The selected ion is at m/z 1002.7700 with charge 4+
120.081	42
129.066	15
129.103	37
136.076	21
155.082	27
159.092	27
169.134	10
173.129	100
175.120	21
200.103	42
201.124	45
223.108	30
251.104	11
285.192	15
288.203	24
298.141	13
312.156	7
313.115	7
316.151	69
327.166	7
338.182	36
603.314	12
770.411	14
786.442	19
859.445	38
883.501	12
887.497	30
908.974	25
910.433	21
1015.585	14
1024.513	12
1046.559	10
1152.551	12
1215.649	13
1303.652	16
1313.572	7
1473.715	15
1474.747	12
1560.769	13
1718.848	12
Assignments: 120.081 Imm-F; 129.066 b2; 136.076 Imm-Y; 159.092 Imm-W; 175.120 y1; 200.103 b3; 288.203 y2; 327.166 int PSAA; 603.314 int PSAAYL; 786.442 y7; 859.445 y17(2+); 887.497 y8; 908.974 y18(2+); 1015.585 y9; 1215.649 y11; 1560.769 b31(2+)
Rank 1: AGALNSNDAFVLKTPSAAYLWVGTGASEAEKTGAQELLR with an M+1 precursor
Confidence: high
Modifications: none
Molecular formula: C177H280N48O58
Theoretical neutral mass: 4006.0436 Da
Bonds covered: 10 of 38
Species: Homo sapiens
Order not shown by the fragments: A1-G2, L4-W21, G23-E28, A29-E30, G33-L37

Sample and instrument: The sample comes from Homo sapiens. Recorded for this sample: material: peripheral blood mononuclear cells; treatment: untreated control; extract: cytoplasmic proteins; method: LC-MS/MS, Q Exactive. Protease for the digest: trypsin. Method used for fragmentation: HCD.